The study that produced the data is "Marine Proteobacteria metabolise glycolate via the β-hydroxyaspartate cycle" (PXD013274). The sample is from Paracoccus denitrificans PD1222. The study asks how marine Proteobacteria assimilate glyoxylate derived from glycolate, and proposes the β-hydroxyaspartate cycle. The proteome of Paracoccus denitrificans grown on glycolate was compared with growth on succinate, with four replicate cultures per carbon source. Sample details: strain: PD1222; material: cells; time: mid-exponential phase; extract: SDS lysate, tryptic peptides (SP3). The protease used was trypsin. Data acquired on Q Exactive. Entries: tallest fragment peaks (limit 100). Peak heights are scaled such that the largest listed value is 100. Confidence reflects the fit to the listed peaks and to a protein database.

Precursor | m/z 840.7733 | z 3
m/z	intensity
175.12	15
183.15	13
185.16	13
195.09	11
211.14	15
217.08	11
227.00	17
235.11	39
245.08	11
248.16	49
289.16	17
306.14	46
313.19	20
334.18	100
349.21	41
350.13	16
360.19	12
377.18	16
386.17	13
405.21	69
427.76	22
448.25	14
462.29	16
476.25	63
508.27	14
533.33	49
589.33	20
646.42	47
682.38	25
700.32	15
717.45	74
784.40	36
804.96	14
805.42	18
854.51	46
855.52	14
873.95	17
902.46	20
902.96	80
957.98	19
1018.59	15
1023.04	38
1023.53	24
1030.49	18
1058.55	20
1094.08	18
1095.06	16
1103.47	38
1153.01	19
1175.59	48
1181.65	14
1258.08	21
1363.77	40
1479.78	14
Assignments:
- y2, 248.16
- y3, 349.21
- y4, 462.29
- y5, 533.33
- y6, 646.42
- y7, 717.45
- y8, 854.51
- y8^2, 427.76
- y14, 1363.77
- y14^2, 682.38
- y16^2, 805.42
- y17^2, 873.95
- y18^2, 902.46
- y20^2, 1023.04
- y21^2, 1058.55
- y22^2, 1094.08
- y23^2, 1175.59
- b3, 334.18
- b4, 405.21
- b5, 476.25
- b6, 589.33
- y19-17^2, 957.98
- a5, 448.25
- int. GH, 195.09
- int. YA, 235.11
- int. YAA, 306.14
- int. ALQ, 313.19
First choice: AVYAALQGHMDGPNGALHALALTTK (near certain)
PTMs: none
Monoisotopic mass: 2519.2955 Da
Error: +1.0 ppm
Intensity explained: 65%
Protein match: BolA family protein (Pden_1391, A1B1U8)
Taxon: Paracoccus denitrificans
Precursor neutral mass: 2519.298 Da
Order not fixed by the main ion series: A1-V2, M10-D11, G12-L17, T24-K25